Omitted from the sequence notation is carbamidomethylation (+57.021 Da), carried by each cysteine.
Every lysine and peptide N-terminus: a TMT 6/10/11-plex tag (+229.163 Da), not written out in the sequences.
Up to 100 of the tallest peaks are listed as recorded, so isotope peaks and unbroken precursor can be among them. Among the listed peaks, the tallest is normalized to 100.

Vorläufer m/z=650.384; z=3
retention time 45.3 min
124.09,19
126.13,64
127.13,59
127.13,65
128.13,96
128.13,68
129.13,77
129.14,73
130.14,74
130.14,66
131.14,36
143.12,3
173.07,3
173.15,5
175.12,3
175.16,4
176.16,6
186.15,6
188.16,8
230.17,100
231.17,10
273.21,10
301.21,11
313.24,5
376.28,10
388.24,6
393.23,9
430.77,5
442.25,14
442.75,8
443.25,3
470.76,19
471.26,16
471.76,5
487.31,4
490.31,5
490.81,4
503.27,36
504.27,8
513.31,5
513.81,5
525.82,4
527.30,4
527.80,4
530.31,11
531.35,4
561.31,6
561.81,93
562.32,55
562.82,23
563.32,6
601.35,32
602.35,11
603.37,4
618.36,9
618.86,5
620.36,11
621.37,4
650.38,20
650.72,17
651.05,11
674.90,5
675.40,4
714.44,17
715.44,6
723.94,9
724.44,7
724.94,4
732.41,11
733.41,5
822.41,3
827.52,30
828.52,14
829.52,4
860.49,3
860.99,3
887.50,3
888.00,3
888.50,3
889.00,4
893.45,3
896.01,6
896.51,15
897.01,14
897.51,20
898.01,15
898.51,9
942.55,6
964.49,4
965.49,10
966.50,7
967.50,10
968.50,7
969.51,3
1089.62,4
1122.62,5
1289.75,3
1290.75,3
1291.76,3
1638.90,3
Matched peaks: 376.28 y1 | 530.31 y3 | 601.35 y4 | 714.44 y5 | 827.52 y6 | 942.55 y7 | 1089.62 y8 | 723.94 y9++ | 301.21 b1 | 388.24 b2 | 503.27 b3 | 430.77 b4++ | 1122.62 b6 | 561.81 b6++ | 618.36 b7++ | 674.90 b8++ | 273.21 a1 | 650.38 parent+++ | 620.36 internal DKF | 230.17 cleaved tag | 126.13 reporter | 127.13 reporter | 127.13 reporter | 128.13 reporter | 128.13 reporter | 129.13 reporter | 129.14 reporter | 130.14 reporter | 130.14 reporter | 131.14 reporter | 231.17 cleaved tag iso1 | 504.27 b3 iso1 | 562.32 b6++ iso1 | 562.82 b6++ iso2 | 563.32 b6++ iso3 | 602.35 y4 iso1 | 618.86 b7++ iso1 | 621.37 internal DKF iso1 | 650.72 parent+++ iso1 | 651.05 parent+++ iso2 | 675.40 b8++ iso1 | 715.44 y5 iso1 | 724.44 y9++ iso1 | 724.94 y9++ iso2 | 828.52 y6 iso1 | 829.52 y6 iso2
Peptide call: ASDKFDIIAD[-18.0106]GK
ID confidence: highly likely, 90%
Mods: dehydration on D10
Cleavages seen: 10 of 11

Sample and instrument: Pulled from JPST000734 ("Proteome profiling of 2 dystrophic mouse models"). Derived from Mus musculus. Recorded for this sample: strain: C57BL/6 background; material: tibialis anterior muscle; health: mixed: healthy and Duchenne muscular dystrophy models; multiplexed genotypes: wild type, mdx, mdx52 (3 mice each); fraction: IEF fraction 43. enzyme=trypsin. Tandem mass spectra were obtained on Q Exactive by means of HCD fragmentation.